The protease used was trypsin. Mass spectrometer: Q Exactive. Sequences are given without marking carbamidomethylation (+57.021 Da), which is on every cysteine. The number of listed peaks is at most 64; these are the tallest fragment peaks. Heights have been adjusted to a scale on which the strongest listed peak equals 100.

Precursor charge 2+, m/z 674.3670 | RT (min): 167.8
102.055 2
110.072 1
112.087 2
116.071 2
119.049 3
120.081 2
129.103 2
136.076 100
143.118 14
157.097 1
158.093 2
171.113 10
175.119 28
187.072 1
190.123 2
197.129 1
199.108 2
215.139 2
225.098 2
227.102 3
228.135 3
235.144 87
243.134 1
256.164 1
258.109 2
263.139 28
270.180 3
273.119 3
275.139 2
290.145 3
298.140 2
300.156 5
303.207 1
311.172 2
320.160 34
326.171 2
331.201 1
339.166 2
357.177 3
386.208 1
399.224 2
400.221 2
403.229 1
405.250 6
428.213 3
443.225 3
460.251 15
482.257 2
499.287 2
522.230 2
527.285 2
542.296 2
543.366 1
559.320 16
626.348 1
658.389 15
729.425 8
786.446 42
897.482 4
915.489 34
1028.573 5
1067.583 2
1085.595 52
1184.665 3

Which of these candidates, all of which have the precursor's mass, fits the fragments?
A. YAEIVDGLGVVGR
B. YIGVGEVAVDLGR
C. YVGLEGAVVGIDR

Answer: C

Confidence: firm
Assigned peaks: 175.119 y1 | 290.145 y2 | 403.229 y3 | 460.251 y4 | 559.320 y5 | 658.389 y6 | 729.425 y7 | 786.446 y8 | 915.489 y9 | 1028.573 y10 | 1085.595 y11 | 1184.665 y12 | 263.139 b2 | 320.160 b3 | 158.093 y1-NH3 | 273.119 y2-NH3 | 443.225 y4-NH3 | 542.296 y5-NH3 | 897.482 y9-H2O | 1067.583 y11-H2O | 235.144 a2 | 129.103 internal VG-CO | 143.118 internal GL-CO | 157.097 internal VG | 171.113 internal GL | 187.072 internal EG | 215.139 internal LE-CO | 228.135 internal GAV | 243.134 internal LE | 256.164 internal VVG | 258.109 internal EGA | 270.180 internal VGL | 300.156 internal GLE | 357.177 internal GLEG | 399.224 internal VGLE | 102.055 imm E | 112.087 imm R-NH3 | 136.076 imm Y